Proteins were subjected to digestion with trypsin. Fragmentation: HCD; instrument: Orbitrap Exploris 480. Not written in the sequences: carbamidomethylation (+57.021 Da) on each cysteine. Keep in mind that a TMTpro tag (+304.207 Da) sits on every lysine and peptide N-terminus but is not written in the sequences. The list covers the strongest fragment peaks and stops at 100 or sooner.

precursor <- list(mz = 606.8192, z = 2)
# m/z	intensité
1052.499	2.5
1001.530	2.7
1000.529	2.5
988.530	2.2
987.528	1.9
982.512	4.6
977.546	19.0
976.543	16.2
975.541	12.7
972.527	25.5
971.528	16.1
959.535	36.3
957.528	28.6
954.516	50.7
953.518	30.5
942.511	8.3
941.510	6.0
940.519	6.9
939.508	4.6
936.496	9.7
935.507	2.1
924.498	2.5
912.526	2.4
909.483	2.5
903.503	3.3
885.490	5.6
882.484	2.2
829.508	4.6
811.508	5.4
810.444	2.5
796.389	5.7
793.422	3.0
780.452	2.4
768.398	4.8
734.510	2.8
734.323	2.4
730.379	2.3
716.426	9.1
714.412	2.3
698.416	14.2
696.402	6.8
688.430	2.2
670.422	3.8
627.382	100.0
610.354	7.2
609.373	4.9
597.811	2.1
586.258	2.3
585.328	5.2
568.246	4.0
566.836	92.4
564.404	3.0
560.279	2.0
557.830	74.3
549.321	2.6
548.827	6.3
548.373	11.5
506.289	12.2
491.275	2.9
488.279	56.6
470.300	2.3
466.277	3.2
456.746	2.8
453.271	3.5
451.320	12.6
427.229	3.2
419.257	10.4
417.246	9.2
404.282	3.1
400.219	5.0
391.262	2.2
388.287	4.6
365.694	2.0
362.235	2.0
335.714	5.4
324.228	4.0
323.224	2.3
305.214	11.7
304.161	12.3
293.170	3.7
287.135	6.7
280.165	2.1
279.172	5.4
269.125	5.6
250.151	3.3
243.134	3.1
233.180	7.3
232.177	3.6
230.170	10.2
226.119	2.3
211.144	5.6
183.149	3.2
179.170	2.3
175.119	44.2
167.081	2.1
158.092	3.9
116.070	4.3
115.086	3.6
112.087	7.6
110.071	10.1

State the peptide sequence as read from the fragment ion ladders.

Given a precursor m/z of 606.8192 and a charge of 2+, the neutral mass equals 1211.624 Da.

The y ions, taken from the C-terminus, build up from water plus a proton (19.018):
y1 175.119: +156.101 = R
y2 304.161: +129.042 = E
y3 417.246: +113.085 = L/I
y5 627.382: +210.136 = a gap (could be L/I + P, in either order)
Gap between the last y ion and the whole peptide (MH+): 585.25 = a gap that this step does not resolve

b series, read from the N-terminus, starting from a proton (1.007):
b1 419.257: +418.250 = N with the terminal +304.21
b2 586.258: +167.001 = S(+79.97)
b4 796.389: +210.131 = a gap (could be L/I + P, in either order)
b5 909.483: +113.094 = L/I
The gap from the last b ion to the whole peptide (MH+, less water) is 285.14, which corresponds to a gap (could be E + R, or V + W, in either order)

Sequence with mass gaps: NS[Phospho]<210.131>LER. Any L could be I.

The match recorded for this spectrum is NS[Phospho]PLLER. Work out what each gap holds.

210.131: PL, 210.137 by calculation
Total: 1211.624 Da calculated, 1211.624 Da from the precursor.

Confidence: near certain, 99%
Identified fragments:
ion	m/z
y(1)	175.119
y(2)	304.161
y(3)	417.246
y(5)	627.382
b(1)	419.257
b(2)	586.258
b(4)	796.389
b(5)	909.483
y(1)-NH3	158.092
y(2)-NH3	287.135
y(3)-NH3	400.219
y(5)-H2O	609.373
y(5)-NH3	610.354
y(6)-H3PO4	696.402
b(2)-H3PO4	488.279
b(2)-H2O	568.246
b(3)-H3PO4	585.328
b(4)-H3PO4	698.416
a(1)	391.262
a(4)	768.398
prec-H3PO4++	557.830
prec-H2O++	597.811
internal PLL	324.228
internal PLLE	453.271
Imm-R-NH3	112.087
intact tag	305.214